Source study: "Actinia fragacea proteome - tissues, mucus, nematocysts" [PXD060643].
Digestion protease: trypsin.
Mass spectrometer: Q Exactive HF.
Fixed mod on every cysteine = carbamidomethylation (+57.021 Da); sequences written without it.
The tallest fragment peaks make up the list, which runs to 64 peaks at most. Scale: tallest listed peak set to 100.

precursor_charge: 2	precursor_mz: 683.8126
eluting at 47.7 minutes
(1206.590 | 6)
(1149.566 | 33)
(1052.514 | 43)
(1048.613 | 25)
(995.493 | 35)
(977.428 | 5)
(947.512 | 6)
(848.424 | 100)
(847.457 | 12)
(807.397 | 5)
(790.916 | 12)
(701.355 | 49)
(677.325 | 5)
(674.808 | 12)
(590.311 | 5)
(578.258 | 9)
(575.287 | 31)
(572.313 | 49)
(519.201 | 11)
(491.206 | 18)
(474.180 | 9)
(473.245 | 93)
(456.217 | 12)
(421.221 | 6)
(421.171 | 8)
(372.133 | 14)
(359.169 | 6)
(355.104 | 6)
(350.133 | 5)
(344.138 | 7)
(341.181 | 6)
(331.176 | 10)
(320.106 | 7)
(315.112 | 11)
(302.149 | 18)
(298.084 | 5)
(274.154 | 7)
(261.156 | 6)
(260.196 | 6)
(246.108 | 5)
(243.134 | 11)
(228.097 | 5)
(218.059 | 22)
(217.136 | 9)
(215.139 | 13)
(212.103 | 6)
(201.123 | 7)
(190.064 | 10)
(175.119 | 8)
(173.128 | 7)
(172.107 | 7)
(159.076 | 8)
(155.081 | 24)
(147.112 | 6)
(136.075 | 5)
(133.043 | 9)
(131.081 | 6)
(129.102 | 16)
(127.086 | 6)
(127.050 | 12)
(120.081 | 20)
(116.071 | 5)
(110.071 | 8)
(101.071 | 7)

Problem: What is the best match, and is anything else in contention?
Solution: CGPGFFEVPNSR (0.99)

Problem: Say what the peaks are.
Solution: Imm-F 120.081, int GP-CO 127.086, a1 133.043, int GP 155.081, y1 175.119, a2 190.064, int PN 212.103, b2 218.059, int PGF 302.149, b3 315.112, a4 344.138, y3-NH3 359.169, b4 372.133, y4-NH3 456.217, y4 473.245, a5 491.206, b5 519.201, y5 572.313, y10²⁺ 575.287, int PGFFE 578.258, parent-H2O²⁺ 674.808, int PGFFEV 677.325, y6 701.355, y7 848.424, y8 995.493, y9 1052.514, y10 1149.566, y11 1206.590